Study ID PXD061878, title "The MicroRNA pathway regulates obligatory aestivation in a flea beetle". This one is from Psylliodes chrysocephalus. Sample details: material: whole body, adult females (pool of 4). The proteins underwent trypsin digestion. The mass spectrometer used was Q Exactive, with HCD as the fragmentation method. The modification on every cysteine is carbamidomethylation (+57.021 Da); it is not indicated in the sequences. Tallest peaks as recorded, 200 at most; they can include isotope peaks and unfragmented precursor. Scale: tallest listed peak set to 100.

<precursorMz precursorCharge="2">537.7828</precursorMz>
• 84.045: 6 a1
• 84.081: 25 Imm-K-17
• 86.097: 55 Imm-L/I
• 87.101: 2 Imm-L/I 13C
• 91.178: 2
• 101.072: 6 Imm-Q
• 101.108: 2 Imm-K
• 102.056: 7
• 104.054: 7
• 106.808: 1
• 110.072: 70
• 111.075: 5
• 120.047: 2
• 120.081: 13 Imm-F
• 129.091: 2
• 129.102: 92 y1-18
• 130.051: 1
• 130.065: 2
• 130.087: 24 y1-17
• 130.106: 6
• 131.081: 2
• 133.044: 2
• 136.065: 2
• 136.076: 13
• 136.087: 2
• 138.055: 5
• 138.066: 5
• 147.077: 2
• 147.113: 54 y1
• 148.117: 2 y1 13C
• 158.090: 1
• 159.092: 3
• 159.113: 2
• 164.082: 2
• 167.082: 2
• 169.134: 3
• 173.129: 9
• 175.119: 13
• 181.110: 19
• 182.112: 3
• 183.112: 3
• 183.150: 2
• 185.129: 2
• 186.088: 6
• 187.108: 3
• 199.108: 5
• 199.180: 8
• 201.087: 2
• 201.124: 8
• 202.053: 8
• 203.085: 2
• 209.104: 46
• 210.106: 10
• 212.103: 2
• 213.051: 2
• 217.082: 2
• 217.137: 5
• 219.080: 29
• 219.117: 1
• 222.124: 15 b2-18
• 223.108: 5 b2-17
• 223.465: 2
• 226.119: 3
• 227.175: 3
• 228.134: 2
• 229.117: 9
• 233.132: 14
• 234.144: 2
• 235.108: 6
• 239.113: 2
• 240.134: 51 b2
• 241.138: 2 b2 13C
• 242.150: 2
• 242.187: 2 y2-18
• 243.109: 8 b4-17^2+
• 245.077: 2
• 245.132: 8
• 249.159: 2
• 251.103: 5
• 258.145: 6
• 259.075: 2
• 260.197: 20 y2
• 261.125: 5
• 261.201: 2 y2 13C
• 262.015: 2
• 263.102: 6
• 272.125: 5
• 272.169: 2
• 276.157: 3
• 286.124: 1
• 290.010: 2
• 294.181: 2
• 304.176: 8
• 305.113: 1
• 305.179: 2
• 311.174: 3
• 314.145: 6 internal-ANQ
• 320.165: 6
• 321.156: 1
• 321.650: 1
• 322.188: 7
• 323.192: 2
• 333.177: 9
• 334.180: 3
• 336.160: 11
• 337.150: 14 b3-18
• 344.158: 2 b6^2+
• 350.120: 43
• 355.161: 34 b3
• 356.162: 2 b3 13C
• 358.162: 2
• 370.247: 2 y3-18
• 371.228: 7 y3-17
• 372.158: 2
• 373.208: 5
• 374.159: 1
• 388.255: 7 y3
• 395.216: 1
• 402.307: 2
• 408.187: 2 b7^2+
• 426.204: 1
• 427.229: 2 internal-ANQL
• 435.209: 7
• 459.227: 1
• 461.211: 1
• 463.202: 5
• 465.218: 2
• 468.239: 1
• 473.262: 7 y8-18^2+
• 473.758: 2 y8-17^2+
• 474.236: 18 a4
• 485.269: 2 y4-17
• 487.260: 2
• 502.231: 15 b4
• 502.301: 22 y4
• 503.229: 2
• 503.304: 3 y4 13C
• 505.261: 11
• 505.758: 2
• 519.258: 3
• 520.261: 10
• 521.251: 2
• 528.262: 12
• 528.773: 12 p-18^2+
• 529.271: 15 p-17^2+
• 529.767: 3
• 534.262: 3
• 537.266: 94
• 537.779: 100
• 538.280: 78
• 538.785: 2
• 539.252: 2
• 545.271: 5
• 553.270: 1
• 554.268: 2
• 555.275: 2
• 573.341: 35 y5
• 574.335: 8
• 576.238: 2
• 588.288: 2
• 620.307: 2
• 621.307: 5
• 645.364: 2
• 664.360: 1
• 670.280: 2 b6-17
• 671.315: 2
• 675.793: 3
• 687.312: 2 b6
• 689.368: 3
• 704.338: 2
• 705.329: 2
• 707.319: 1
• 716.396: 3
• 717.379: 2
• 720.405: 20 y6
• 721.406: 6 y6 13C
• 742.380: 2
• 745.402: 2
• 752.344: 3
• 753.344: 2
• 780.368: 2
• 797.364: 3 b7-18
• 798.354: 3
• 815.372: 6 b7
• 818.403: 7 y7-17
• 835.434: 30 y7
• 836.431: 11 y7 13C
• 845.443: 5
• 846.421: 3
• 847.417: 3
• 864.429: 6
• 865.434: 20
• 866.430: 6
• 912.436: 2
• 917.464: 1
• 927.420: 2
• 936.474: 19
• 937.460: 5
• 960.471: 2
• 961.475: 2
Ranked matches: {"(-17.03)-QKDFANQLK": "99%"}
Elemental formula: C48H75N13O15
Calculated monoisotopic mass: 1073.5506 Da
Mass error: +0.5 ppm
Cleavages seen: 7 of 8
Species: Psylliodes chrysocephalus
Order taken from the database: Q1-K2
Likely co-fragmented peptide: HALMTWGEK (2+, m/z 536.77): b2 209.104, y2 276.157, b3 322.188, y3 333.177, y4 519.258, y5 620.307, y7 864.429